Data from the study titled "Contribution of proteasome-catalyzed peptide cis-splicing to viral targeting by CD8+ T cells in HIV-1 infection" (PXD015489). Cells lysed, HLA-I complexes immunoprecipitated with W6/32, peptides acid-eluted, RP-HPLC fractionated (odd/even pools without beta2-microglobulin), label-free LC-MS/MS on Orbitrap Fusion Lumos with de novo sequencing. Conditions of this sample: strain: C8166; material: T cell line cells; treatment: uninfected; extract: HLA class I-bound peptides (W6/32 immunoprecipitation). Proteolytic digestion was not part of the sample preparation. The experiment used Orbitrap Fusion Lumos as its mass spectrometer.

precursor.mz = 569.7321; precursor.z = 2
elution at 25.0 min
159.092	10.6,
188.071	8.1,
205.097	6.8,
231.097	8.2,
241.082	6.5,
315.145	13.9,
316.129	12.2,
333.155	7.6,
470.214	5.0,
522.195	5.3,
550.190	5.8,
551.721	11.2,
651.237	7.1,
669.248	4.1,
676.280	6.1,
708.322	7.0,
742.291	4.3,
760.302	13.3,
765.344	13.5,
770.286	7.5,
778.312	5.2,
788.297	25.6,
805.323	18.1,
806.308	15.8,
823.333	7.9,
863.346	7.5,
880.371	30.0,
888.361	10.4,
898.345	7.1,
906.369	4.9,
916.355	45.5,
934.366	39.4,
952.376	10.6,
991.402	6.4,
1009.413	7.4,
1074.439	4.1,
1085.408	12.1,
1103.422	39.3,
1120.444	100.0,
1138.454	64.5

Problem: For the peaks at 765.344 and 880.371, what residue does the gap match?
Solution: Gap 115.027: aspartate (D), residue mass 115.027.

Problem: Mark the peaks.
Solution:
205.10  y1
333.16  y2
470.21  y3
708.32  y5
765.34  y6
880.37  y7
1009.41  y8
669.25  b6
806.31  b7
934.37  b8
315.15  y2-H2O
316.13  y2-NH3
863.35  y7-NH3
991.40  y8-H2O
241.08  b2-H2O
550.19  b5-H2O
651.24  b6-H2O
788.30  b7-H2O
916.36  b8-H2O
231.10  a2
778.31  a7
906.37  a8
1138.45  prec
159.09  W immonium

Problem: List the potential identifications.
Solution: EEDGHTHQW 99%

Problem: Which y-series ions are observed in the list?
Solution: y1, y2, y3, y5, y6, y7 and y8.

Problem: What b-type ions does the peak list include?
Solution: b6, b7 and b8.